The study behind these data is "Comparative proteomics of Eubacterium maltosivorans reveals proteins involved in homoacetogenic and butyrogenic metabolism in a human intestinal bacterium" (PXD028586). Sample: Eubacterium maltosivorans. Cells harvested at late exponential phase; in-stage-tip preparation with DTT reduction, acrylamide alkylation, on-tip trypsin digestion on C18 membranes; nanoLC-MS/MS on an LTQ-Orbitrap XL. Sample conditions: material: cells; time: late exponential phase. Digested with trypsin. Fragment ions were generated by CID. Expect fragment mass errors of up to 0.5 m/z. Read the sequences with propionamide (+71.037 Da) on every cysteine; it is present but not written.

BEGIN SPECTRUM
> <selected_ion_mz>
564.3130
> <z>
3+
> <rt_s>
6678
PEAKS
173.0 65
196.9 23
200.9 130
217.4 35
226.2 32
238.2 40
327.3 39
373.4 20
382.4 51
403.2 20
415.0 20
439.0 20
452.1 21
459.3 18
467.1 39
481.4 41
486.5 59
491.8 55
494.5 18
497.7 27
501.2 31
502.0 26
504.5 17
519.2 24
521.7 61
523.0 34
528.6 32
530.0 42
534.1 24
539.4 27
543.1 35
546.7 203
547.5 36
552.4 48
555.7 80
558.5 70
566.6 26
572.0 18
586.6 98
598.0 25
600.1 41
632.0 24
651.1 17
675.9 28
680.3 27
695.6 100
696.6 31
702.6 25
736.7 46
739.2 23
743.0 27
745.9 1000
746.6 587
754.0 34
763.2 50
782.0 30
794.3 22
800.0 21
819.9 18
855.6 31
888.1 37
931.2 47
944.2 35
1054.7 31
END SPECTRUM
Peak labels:
173.0  a2+
200.9  b2+
546.7  b10++
586.6  y11++
695.6  y13++
745.9  y14++
Top hit: SITSMSIMQLIGKPGK, probability 90%
PTMs: none
Calculated mass: 1689.9157 Da
Precursor mass error: +0.8 ppm
Share of listed intensity explained: 39%
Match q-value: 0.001
Protein: ABC transporter ATP-binding protein (CPZ25_008135, A0A4P9C720)
Location: 47-62